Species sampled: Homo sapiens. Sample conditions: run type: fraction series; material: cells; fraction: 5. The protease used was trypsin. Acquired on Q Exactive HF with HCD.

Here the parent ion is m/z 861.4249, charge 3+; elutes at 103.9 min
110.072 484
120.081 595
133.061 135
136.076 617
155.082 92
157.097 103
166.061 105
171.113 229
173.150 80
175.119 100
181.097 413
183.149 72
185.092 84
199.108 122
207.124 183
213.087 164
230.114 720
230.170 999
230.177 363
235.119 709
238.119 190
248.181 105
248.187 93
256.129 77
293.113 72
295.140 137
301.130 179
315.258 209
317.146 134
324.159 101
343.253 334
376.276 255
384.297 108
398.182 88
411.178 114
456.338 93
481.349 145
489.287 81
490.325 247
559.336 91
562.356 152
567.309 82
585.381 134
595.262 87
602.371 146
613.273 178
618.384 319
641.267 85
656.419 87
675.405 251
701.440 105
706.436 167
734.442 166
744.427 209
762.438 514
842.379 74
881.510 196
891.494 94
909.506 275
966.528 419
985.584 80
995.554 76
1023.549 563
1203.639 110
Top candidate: (+229.16)-IFQGSFGGPTLYENPHYQSPN
Estimated confidence: firm
PTMs: a TMT 6/10/11-plex tag on the N-terminus; Share of listed intensity explained: 77%; Protein's organism: Homo sapiens; Termini: one end was not made by the enzyme
What each peak is:
110.072 484 imm(H)
120.081 595 imm(F)
133.061 135 y1
136.076 617 imm(Y)
155.082 92 internal GP
157.097 103 internal SP-28
166.061 105 unassigned
171.113 229 internal PT-28
173.150 80 unassigned
175.119 100 unassigned
181.097 413 internal PT-18
183.149 72 unassigned
185.092 84 internal SP
199.108 122 internal PT
207.124 183 internal PH-28
213.087 164 y2-17
230.114 720 y2
230.170 999 tag ion
230.177 363 unassigned
235.119 709 internal PH
238.119 190 internal GPT-18
248.181 105 unassigned
248.187 93 unassigned
256.129 77 internal GPT
293.113 72 internal YE
295.140 137 unassigned
301.130 179 internal HY
315.258 209 a1
317.146 134 y3
324.159 101 unassigned
343.253 334 b1
376.276 255 unassigned
384.297 108 unassigned
398.182 88 internal PHY
411.178 114 unassigned
456.338 93 unassigned
481.349 145 unassigned
489.287 81 unassigned
490.325 247 b2
559.336 91 unassigned
562.356 152 unassigned
567.309 82 unassigned
585.381 134 unassigned
595.262 87 unassigned
602.371 146 unassigned
613.273 178 internal PHYQS
618.384 319 b3
641.267 85 unassigned
656.419 87 unassigned
675.405 251 b4
701.440 105 unassigned
706.436 167 unassigned
734.442 166 a5
744.427 209 b5-18
762.438 514 b5
842.379 74 y7
881.510 196 a6
891.494 94 b6-18
909.506 275 b6
966.528 419 b7
985.584 80 unassigned
995.554 76 a8
1023.549 563 b8
1203.639 110 b10-18